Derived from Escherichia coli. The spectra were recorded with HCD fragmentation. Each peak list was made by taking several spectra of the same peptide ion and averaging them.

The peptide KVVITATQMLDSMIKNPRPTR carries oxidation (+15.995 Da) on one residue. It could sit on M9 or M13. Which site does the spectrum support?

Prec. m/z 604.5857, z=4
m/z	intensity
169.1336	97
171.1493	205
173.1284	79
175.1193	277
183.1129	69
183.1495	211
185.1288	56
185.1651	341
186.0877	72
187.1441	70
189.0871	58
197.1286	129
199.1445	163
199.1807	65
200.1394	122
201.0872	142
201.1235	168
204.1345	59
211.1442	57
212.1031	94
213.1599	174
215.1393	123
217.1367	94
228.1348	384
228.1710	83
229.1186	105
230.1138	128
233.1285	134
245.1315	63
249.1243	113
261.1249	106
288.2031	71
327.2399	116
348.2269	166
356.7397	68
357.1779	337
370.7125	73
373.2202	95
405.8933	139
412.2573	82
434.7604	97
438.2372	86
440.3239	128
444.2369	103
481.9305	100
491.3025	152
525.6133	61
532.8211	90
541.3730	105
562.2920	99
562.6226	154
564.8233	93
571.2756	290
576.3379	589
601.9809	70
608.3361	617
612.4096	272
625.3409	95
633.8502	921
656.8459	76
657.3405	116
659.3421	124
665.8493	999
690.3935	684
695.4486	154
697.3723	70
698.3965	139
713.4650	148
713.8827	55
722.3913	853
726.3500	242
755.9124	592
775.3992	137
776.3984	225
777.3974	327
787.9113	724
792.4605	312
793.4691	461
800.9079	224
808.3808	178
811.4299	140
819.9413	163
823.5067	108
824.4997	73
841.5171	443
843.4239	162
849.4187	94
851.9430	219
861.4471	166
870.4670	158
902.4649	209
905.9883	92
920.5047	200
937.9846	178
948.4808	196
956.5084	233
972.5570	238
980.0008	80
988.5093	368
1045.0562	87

On the basis of y10 2+ at 608.3361, y11 2+ at 665.8493 and b9 at 972.5570, the site that fits is M13, not M9. M13 is the site: KVVITATQMLDSM[Oxidation]IKNPRPTR.

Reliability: 99%
Peak identities:
- 171.1493: internal VV-CO
- 175.1193: y1
- 185.1651: internal VI-CO
- 187.1441: internal IT-CO
- 197.1286: internal IT-H2O
- 199.1445: internal VV
- 201.1235: internal LD-CO
- 211.1442: b2-NH3
- 212.1031: internal NP
- 213.1599: internal VI
- 215.1393: internal IT
- 217.1367: internal ML-CO
- 228.1710: b2
- 229.1186: internal LD
- 230.1138: internal TQ
- 233.1285: internal M[Oxidation]I-CO
- 245.1315: internal ML
- 261.1249: internal M[Oxidation]I
- 327.2399: b3
- 348.2269: b7-H2O 2+
- 370.7125: y6 2+
- 373.2202: y3
- 405.8933: y10 3+
- 412.2573: b8-H2O 2+
- 434.7604: y7 2+
- 440.3239: b4
- 444.2369: y11 3+
- 481.9305: y12 3+
- 491.3025: y8 2+
- 525.6133: y13 3+
- 532.8211: y9-CH4SO 2+
- 541.3730: b5
- 564.8233: y9 2+
- 576.3379: y10-CH4SO 2+
- 601.9809: y15 3+
- 608.3361: y10 2+
- 612.4096: b6
- 633.8502: y11-CH4SO 2+
- 656.8459: y11-H2O 2+
- 657.3405: y11-NH3 2+
- 659.3421: y17 3+
- 665.8493: y11 2+
- 690.3935: y12-CH4SO 2+
- 695.4486: b7-H2O
- 713.8827: y12-NH3 2+
- 722.3913: y12 2+
- 755.9124: y13-CH4SO 2+
- 787.9113: y13 2+
- 819.9413: y14-CH4SO 2+
- 823.5067: b8-H2O
- 824.4997: b8-H2O isotope
- 841.5171: b8
- 843.4239: y14-NH3 2+
- 851.9430: y14 2+
- 870.4670: y15-CH4SO 2+
- 902.4649: y15 2+
- 905.9883: y16-CH4SO 2+
- 937.9846: y16 2+
- 956.5084: y17-CH4SO 2+
- 972.5570: b9
- 980.0008: y17-NH3 2+
- 988.5093: y17 2+
- 1045.0562: y18 2+